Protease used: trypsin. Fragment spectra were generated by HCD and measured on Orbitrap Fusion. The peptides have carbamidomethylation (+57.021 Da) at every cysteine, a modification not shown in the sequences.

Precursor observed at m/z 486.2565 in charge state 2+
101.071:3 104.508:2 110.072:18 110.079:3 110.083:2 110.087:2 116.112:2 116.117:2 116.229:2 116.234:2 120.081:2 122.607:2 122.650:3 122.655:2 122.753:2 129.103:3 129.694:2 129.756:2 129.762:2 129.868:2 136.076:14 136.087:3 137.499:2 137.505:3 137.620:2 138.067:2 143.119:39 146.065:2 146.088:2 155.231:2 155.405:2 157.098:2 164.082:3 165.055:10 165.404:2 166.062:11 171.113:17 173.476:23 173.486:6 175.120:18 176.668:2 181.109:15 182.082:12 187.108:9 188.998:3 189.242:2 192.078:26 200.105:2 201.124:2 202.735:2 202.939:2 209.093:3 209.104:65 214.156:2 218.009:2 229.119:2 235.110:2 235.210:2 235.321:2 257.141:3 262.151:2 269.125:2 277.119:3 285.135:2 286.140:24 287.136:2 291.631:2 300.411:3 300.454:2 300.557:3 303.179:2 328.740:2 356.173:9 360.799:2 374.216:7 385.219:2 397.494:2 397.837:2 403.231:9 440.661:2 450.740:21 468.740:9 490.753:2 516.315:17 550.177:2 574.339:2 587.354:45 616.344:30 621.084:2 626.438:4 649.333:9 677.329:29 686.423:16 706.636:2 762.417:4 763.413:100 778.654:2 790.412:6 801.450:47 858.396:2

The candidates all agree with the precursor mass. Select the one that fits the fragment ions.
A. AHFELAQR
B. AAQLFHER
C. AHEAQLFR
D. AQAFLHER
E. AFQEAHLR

Choice A (AHFELAQR).

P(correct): 98%
Marked peaks: y1 = 175.12, y2 = 303.18, y3 = 374.22, y5 = 616.34, y6 = 763.41, y7 2+ = 450.74, b2 = 209.10, b3 = 356.17, a2 = 181.11, Imm-Q = 101.07, Imm-H = 110.07, Imm-F = 120.08